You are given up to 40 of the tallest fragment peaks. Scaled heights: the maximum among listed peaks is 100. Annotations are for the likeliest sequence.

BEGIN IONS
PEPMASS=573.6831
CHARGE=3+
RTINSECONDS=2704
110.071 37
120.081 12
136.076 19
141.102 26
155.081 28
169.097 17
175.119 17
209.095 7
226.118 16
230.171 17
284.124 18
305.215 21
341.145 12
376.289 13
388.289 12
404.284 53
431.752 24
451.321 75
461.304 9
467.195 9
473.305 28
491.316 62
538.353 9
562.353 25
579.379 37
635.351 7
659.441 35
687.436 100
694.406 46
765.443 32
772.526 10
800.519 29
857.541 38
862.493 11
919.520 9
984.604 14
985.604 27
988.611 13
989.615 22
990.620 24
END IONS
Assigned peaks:
m/z 451.32: y1 +K[TMTpro]
m/z 579.38: y2 +Q
m/z 694.41: y3 +D
m/z 765.44: y4 +A
m/z 862.49: y5 +P
m/z 431.75: y5++
m/z 919.52: y6 +G
m/z 404.28: b1 +[TMTpro]-V
m/z 491.32: b2 +S
m/z 687.44: b4 +PV
m/z 800.52: b5 +L
m/z 857.54: b6 +G
m/z 562.35: y2-NH3
m/z 473.31: b2-H2O
m/z 376.29: a1
m/z 659.44: a4
m/z 772.53: a5
m/z 141.10: int PA-CO
m/z 155.08: int GP
m/z 169.10: int PA
m/z 226.12: int GPA
m/z 284.12: int PAD
m/z 341.15: int GPAD
m/z 305.22: cleaved tag
Rank 1: [TMTpro]-VSPVLGPADQK[TMTpro]
Confidence: 99%
Modifications: a TMTpro tag on the N-terminus and a TMTpro tag on K11 | Molecular formula: C65[13C]14H133N15[15N]4O22 | Calculated monoisotopic mass: 1718.0224 Da | Explained intensity: 75% | Bond coverage: 9 of 10 | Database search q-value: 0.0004 | Source protein: Centrosome-associated protein ALMS1 (ALMS1, Q8TCU4) | Position in protein: 1218-1228 | Organism: Homo sapiens

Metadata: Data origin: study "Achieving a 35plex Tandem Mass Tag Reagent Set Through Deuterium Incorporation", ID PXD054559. Organism of origin: Homo sapiens. Conditions of this sample: material: cells. Enzyme: trypsin. The technique used to fragment the peptides was HCD.